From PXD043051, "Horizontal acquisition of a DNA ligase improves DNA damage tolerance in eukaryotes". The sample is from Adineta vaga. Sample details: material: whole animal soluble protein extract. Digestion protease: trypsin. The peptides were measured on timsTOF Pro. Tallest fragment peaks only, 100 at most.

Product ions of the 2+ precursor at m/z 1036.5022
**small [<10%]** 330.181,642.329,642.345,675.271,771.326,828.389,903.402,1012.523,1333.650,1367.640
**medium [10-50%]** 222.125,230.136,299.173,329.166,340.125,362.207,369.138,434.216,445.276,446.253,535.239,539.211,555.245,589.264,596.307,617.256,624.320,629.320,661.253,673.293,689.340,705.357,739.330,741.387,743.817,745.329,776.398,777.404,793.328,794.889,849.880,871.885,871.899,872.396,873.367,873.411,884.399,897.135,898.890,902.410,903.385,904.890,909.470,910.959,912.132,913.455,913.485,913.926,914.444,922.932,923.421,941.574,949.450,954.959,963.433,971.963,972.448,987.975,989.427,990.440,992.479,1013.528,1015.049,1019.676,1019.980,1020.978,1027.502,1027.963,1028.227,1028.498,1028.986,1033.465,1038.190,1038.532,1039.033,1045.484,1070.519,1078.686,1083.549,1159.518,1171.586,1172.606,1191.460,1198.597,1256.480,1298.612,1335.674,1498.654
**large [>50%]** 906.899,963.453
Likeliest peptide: VQTSGHEYSPIN(-17.03)AMENAIK [0.75]
Precursor neutral mass: 2070.990 Da
Explained peaks:
445.276,y4
705.357,y6
776.398,y7
873.411,y8
1083.549,y10
1333.650,y12
872.396,y16^2
922.932,y17^2
739.330,b7
902.410,b8
989.427,b9
1367.640,b13
1498.654,b14
906.899,b17^2
963.433,b18^2
913.926,y17-18^2
884.399,b8-18
535.239,b10-17^2
1027.502,p-18^2
1027.963,p-17^2
299.173,NAI internal